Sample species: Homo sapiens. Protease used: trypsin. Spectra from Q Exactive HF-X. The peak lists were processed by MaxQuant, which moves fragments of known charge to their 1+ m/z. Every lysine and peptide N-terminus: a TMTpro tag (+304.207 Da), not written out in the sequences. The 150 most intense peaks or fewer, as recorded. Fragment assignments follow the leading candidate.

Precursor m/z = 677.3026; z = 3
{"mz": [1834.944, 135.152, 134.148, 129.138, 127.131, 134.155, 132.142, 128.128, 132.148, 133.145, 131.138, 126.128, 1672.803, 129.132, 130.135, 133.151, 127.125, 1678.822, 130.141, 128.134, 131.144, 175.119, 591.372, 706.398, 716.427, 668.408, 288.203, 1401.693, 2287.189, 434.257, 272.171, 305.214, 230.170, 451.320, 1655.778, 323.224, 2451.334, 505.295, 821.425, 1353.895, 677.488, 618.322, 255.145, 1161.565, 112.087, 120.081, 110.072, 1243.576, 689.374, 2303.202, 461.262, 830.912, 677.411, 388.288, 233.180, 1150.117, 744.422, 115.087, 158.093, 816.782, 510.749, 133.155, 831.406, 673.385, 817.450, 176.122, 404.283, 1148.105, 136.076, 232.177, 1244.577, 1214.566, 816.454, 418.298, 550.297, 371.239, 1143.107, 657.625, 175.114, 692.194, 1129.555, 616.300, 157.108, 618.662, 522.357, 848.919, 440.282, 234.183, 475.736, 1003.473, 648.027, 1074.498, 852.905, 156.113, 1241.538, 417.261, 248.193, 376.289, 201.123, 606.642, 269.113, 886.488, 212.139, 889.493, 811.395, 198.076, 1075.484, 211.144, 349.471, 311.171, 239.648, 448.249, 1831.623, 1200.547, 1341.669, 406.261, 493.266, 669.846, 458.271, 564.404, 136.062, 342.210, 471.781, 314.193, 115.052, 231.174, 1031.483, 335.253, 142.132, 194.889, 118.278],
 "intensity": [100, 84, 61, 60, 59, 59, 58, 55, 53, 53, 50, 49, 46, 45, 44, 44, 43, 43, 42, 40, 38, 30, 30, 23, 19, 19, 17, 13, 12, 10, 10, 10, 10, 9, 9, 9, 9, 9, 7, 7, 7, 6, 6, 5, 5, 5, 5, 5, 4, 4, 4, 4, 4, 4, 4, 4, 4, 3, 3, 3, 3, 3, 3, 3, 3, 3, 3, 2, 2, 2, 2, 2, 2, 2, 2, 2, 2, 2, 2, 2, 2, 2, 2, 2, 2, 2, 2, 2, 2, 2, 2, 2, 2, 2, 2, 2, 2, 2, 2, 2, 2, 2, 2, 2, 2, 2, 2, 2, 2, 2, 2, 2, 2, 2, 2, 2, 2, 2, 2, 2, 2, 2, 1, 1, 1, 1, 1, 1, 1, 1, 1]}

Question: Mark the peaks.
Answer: 175.119 is y1; 239.648 is y3^2+; 591.372 is y4; 706.398 is y5; 821.425 is y6; 475.736 is y7^2+; 434.257 is b1; 505.295 is b2; 157.108 is y1-H2O; 158.093 is y1-NH3; 314.193 is y2-NH3; 461.262 is y3-NH3; 689.374 is y5-NH3; 1161.565 is y10-H3PO4; 1241.538 is y10-H2O; 673.385 is b4-H3PO4; 744.422 is b5-H3PO4; 406.261 is a1; 417.261 is internal IFR; 112.087 is imm(R-NH3); 120.081 is imm(F); 305.214 is cleaved tag; 126.128 is tag reporter; 127.125 is tag reporter; 127.131 is tag reporter; 128.128 is tag reporter; 128.134 is tag reporter; 129.132 is tag reporter; 129.138 is tag reporter; 130.135 is tag reporter; 130.141 is tag reporter; 131.138 is tag reporter; 131.144 is tag reporter; 132.142 is tag reporter; 132.148 is tag reporter; 133.145 is tag reporter; 133.151 is tag reporter; 133.155 is tag reporter; 134.148 is tag reporter; 134.155 is tag reporter; 135.152 is tag reporter; 176.122 is y1 isotope

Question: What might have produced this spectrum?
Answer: {"EAVS[+79.9663]AAS[+79.9663]EDDIFRR": 0.99}

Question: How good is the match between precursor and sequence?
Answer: Calculated m/z 677.3033 implies an error of -1.0 ppm.

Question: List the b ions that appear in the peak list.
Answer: b1 and b2.